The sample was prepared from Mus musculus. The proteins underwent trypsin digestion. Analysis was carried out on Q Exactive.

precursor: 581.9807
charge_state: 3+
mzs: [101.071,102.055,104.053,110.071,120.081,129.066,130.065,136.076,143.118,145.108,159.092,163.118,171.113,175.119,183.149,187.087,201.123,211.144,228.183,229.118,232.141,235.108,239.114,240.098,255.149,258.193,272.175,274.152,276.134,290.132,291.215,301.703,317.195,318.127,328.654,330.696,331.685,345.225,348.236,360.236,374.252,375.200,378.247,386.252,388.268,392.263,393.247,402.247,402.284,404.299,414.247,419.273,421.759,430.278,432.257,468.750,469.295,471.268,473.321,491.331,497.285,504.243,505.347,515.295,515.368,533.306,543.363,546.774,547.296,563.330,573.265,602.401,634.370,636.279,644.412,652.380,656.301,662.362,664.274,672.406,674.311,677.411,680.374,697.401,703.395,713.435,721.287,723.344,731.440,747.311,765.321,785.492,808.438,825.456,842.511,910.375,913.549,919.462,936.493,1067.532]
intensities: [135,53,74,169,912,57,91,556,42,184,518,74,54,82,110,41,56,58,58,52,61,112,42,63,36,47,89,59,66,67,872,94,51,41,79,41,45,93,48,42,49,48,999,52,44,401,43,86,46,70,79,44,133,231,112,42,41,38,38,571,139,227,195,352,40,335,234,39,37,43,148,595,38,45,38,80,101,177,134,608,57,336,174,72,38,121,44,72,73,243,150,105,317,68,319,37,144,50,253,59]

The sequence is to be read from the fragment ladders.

From precursor m/z 581.9807 and charge 3+, the neutral mass comes to 1742.920 Da.

y series, C-terminal residue first, counted from water plus a proton (19.018):
y1 291.215: +272.197 = K(+144.10)
y2 378.247: +87.032 = S
y3 491.331: +113.084 = L/I
y4 677.411: +186.080 = W
Whole peptide (MH+) minus the last y ion: 1066.52 = residues left unassigned

b fragments, read from the N-terminus, starting with one proton (1.007):
b1 232.141: +231.134 = S with the terminal +144.10
b2 345.225: +113.084 = L/I
b3 432.257: +87.032 = S
b4 533.306: +101.049 = T
b5 680.374: +147.068 = F
b6 808.438: +128.064 = Q
b7 936.493: +128.055 = Q
b8 1067.532: +131.039 = M

The peptide matched here is [iTRAQ4plex]-SLSTFQQMWISK[iTRAQ4plex]; its mass is calculated as 1742.927 Da. The steps do not tell L from I, so the letters chosen there are not shown by the ladders.

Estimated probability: 99%
Fragment assignments: y1 291.215, y2 378.247, y3 491.331, y4 677.411, b1 232.141, b2 345.225, b3 432.257, b4 533.306, b5 680.374, b6 808.438, b7 936.493, b8 1067.532, y2-H2O 360.236, y3-H2O 473.321, y4-NH3(2+) 330.696, b3-H2O 414.247, b4-H2O 515.295, b5-H2O 662.362, b7-NH3 919.462, a5 652.380, int(LS) 201.123, int(FQ) 276.134, int(MW-CO) 290.132, int(MW) 318.127, imm. Q 101.071, imm. M 104.053, imm. F 120.081, imm. W 159.092, whole tag 145.108